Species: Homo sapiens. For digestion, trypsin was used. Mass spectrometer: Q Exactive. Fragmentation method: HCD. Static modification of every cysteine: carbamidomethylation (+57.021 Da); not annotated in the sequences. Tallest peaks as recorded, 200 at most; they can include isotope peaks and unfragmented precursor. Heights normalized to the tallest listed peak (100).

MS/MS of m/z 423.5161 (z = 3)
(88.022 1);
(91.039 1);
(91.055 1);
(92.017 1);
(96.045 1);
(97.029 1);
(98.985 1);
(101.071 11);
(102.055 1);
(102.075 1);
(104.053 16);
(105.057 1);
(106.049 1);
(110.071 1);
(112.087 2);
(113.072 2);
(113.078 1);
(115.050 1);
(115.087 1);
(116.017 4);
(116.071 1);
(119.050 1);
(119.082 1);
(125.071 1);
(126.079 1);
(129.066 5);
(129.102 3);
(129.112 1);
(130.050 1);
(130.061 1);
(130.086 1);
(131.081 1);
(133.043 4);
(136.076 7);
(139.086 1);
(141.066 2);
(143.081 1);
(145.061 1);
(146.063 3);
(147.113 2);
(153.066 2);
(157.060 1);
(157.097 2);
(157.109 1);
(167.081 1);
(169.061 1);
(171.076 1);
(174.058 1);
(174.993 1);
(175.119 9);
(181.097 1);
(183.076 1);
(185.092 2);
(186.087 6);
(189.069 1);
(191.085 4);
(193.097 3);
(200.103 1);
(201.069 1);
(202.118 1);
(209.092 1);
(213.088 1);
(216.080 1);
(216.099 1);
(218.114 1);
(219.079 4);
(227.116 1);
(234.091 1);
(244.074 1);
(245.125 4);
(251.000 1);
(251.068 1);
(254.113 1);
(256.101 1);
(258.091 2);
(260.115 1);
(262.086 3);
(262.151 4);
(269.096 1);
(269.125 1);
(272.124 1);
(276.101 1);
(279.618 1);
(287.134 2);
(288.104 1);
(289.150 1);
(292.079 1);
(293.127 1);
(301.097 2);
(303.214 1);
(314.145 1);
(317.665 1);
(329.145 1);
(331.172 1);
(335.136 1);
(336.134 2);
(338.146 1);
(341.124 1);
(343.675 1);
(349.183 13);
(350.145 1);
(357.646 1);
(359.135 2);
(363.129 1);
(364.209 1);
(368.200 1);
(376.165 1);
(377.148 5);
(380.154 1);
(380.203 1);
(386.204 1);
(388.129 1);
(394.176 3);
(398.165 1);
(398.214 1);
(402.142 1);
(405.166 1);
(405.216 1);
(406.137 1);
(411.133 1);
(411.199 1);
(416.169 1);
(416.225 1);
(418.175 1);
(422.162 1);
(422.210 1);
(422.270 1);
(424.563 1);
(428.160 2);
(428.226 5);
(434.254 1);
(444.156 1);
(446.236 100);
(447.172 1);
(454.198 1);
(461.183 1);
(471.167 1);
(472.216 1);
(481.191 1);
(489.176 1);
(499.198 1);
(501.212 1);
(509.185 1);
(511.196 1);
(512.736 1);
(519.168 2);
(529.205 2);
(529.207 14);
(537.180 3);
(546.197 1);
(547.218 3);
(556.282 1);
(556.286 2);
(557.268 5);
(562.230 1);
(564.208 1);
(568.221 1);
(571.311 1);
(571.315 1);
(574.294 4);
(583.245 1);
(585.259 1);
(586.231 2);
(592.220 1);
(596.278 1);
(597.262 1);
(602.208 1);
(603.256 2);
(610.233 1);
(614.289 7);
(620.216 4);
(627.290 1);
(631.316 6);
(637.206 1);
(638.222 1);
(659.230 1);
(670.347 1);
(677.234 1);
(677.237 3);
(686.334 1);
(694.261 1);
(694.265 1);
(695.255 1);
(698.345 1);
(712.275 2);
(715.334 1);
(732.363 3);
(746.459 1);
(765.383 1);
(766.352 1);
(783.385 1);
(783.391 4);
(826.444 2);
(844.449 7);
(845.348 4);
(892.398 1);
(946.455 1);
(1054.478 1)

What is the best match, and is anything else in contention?
MSGTCTGQPSSR
Estimated probability: 0.99

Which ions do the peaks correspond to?
446.236 y4, 104.053 imm(M), 349.183 y3, 101.071 imm(Q), 175.119 y1, 614.289 y6-17, 631.316 y6, 186.087 internal-GQ, 428.226 y4-18, 557.268 y5-17, 377.148 b4, 191.085 a2, 219.079 b2, 620.216 b6-18, 574.294 y5, 133.043 imm(C(cam)), 262.151 y2, 245.125 y2-17, 262.086 internal-TC, 677.237 b7-18, 537.180 b5, 732.363 y7, 556.286 y5-18, 185.092 internal-PS, 359.135 b4-18, 157.097 internal-PS-28, 519.168 b5-18, 112.087 imm(R-17), 287.134 internal-TGQ, 258.091 b3-18, 254.113 internal-PSS-18, 234.091 internal-TC-28, 276.101 b3, 610.233 a6, 331.172 y3-18, 715.334 y7-17, 638.222 b6, 272.124 internal-PSS, 145.061 internal-SG, 269.125 internal-TGQ-18, 695.255 b7, 244.074 internal-TC-18, 167.081 internal-PS-18, 892.398 y8, 129.112 imm(R), 201.069 b2-18, 406.137 internal-SGTC, 509.185 a5, 157.109 y1-18, 102.075 imm(Q) M+1, 105.057 imm(M) M+1

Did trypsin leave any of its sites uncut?
None.

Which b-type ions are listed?
b2, b3, b4, b5, b6 and b7.

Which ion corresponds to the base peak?
m/z 446.236, ion y4, the last 4 residues (PSSR), charge 1+.